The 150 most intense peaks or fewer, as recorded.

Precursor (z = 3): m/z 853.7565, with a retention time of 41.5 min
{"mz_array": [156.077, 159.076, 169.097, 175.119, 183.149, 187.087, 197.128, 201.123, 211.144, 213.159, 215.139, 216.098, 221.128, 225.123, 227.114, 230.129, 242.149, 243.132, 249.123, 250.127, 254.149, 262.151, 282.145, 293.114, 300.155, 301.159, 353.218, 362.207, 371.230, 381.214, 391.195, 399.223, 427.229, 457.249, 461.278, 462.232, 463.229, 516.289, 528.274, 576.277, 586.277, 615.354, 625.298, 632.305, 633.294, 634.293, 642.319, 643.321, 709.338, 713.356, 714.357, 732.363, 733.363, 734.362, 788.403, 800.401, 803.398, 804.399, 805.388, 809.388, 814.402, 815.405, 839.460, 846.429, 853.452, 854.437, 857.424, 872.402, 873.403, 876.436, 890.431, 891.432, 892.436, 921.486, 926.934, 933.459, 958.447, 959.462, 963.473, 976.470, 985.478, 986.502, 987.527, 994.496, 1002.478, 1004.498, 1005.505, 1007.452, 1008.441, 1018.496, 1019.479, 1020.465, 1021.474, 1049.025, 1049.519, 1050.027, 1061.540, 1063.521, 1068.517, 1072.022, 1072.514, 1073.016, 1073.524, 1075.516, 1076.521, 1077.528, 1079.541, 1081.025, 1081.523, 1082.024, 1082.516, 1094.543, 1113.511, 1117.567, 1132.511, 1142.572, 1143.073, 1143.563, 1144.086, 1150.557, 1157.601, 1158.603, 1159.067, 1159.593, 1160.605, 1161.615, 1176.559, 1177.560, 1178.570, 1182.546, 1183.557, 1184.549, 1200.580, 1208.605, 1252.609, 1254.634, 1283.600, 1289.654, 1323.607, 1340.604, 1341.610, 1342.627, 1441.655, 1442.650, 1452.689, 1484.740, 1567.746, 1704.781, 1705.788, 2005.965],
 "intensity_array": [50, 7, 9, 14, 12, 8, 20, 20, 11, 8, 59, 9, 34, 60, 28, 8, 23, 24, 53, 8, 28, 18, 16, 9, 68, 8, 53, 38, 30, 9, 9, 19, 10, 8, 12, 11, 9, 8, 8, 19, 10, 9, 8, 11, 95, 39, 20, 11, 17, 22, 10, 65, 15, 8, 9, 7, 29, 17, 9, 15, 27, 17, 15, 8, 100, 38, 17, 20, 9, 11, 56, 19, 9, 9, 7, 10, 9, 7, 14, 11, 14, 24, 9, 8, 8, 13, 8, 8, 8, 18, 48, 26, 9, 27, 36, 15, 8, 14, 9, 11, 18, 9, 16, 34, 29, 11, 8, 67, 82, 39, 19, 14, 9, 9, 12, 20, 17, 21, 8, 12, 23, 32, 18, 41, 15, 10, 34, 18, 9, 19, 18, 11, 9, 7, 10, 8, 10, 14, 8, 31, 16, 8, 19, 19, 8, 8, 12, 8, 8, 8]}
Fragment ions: y1 = 156.08, a2 = 215.14, internal TGG = 216.10, b2-H2O = 225.12, y2 = 227.11, b2 = 243.13, internal GVP = 254.15, b3-H2O = 282.15, b3 = 300.16, b3 M+1 = 301.16, a4 = 371.23, b4-H2O = 381.21, b4 = 399.22, y4 = 427.23, internal PIVM(ox) = 457.25, y5 = 528.27, y6-NH3 = 625.30, y6 = 642.32, y6 M+1 = 643.32, internal PIVM(ox)HD = 709.34, y7 = 713.36, y7 M+1 = 714.36, y8 = 814.40, y8 M+1 = 815.41, y10 = 1018.50, y20-CH4SO++ = 1049.03, y20-CH4SO++ M+1 = 1049.52, y20-CH4SO++ M+2 = 1050.03, y20-H2O++ = 1072.02, y20-NH3++ = 1072.51, y20-NH3++ M+1 = 1073.02, y20-NH3++ M+2 = 1073.52, y11 = 1075.52, y11 M+1 = 1076.52, y11 M+2 = 1077.53, y20++ = 1081.03, y20++ M+1 = 1081.52, y20++ M+2 = 1082.02, y22-NH3++ = 1150.56, y22++ = 1159.07, y12 = 1176.56, y12 M+1 = 1177.56, y12 M+2 = 1178.57, b11-H2O = 1252.61, y13 = 1289.65, b13 = 1484.74, y15 = 1567.75, y16 = 1704.78, y16 M+1 = 1705.79
Assignment: ELGVPIVM(ox)HDYLTGGFTANTSLAH
Confidence: high, 90%
Competing matches: -
Modifications: oxidation on M8
Precursor error: +0.1 ppm
Share of listed intensity explained: 39%
Bond coverage: 16 of 23
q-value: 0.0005
Source protein: Ribulose bisphosphate carboxylase large chain (rbcL, Q3C1J4)

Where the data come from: Sample from Nicotiana benthamiana. Conditions of this sample: material: leaf; treatment: biotin labelling; time: 30 min; extract: streptavidin enrichment of biotinylated proteins. Digest: trypsin. These are HCD spectra acquired on Q Exactive.